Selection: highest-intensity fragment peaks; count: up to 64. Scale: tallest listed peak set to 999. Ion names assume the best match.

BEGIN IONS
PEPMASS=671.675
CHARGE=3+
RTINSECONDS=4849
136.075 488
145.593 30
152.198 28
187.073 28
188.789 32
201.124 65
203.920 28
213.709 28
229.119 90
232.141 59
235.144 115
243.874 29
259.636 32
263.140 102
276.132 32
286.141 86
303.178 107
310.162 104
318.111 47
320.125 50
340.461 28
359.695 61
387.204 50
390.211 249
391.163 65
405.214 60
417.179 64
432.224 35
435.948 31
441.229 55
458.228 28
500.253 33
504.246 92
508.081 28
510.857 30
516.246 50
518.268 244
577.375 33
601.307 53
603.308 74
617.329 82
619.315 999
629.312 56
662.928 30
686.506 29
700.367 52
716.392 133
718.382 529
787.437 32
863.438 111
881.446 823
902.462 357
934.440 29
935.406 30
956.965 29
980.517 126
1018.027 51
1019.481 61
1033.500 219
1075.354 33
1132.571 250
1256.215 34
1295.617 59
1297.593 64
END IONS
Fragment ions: 232.14 is y_2 +GR, 303.18 is y_3 +A, 390.21 is y_4 +S, 518.27 is y_5 +Q, 259.64 is y_5^2+, 619.32 is y_6 +T, 310.16 is y_6^2+, 718.38 is y_7 +V, 359.70 is y_7^2+, 881.45 is y_8 +Y, 441.23 is y_8^2+, 980.52 is y_9 +V, 229.12 is b_2 +LD, 286.14 is b_3 +G, 504.25 is b_5 +FA, 617.33 is b_6 +L, 716.39 is b_7 +V, 787.44 is b_8 +A, 902.46 is b_9 +D, 1033.50 is b_10 +M, 1132.57 is b_11 +V, 1295.62 is b_12 +Y, 500.25 is y_5-H2O, 601.31 is y_6-H2O, 700.37 is y_7-H2O, 863.44 is y_8-H2O, 432.22 is y_8-H2O^2+, 201.12 is a_2, 187.07 is internal-AD, 235.14 is internal-VY-CO, 263.14 is internal-VY, 276.13 is internal-GFA, 318.11 is internal-ADM, 320.13 is internal-DGF, 391.16 is internal-DGFA, 417.18 is internal-VADM, 136.08 is Imm-Y
Candidate: LDGFALVADMVYVTQSAGR
Certainty: 0.99
Mods: none | Theoretical neutral mass: 2012.0037 Da | Intensity explained: 86% | Bond coverage: 15 of 18 | From protein: Pre-mRNA-splicing factor brr2 (brr2, Q9UT24) | Location: 1110-1128 | Taxon: Schizosaccharomyces pombe | Neutral mass: 2012.003 Da

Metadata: The sample derives from Schizosaccharomyces pombe. Conditions of this sample: strain: h- cwf28-TAP::KanMX4; genotype: Cwf28 C-terminally TAP-tagged; material: tandem affinity purification eluate from cells; treatment: bait: Cwf28-TAP; medium: YE + 5S, 32 °C; extract: tandem affinity purification, tryptic digest. Protein cleavage by trypsin. Measured on LTQ Orbitrap Elite (HCD).